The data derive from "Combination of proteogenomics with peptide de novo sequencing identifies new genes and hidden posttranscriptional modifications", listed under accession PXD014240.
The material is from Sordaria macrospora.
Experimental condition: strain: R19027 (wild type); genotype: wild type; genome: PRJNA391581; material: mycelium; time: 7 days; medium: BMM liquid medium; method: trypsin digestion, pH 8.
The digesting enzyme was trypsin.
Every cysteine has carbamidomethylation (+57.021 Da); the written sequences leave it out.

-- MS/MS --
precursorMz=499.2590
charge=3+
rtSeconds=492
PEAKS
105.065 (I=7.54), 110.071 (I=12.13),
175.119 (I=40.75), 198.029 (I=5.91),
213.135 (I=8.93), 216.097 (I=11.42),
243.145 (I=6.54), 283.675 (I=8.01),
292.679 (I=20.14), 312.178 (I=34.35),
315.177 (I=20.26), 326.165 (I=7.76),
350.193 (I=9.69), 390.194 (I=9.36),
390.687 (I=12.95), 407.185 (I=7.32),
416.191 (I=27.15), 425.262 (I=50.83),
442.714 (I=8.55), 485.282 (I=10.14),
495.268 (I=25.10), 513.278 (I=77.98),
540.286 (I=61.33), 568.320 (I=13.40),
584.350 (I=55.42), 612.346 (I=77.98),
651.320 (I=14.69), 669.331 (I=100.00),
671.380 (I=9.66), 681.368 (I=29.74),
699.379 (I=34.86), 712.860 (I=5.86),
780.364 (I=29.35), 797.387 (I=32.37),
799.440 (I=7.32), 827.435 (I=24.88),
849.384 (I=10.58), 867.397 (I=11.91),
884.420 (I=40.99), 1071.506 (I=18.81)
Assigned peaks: 175.119: y1 | 312.178: y2 | 425.262: y3 | 213.135: y3^2+ | 540.286: y4 | 669.331: y5 | 797.387: y6 | 884.420: y7 | 442.714: y7^2+ | 712.860: y12^2+ | 315.177: b3 | 513.278: b5 | 612.346: b6 | 699.379: b7 | 350.193: b7^2+ | 827.435: b8 | 1071.506: b10 | 651.320: y5-H2O | 326.165: y5-H2O^2+ | 780.364: y6-NH3 | 390.194: y6-H2O^2+ | 390.687: y6-NH3^2+ | 867.397: y7-NH3 | 495.268: b5-H2O | 681.368: b7-H2O | 485.282: a5 | 584.350: a6 | 671.380: a7 | 799.440: a8 | 216.097: internal SQ | 110.071: imm H
Likeliest peptide: ASRPTVSQEDLHR
Posterior probability: 99%
Error: +0.8 ppm | Intensity explained: 89% | Backbone bonds with an ion: 10 of 12 | Source protein: vesicle-fusing ATPase (SMACR_07470, A0A8S8ZIG2) | Species: Sordaria macrospora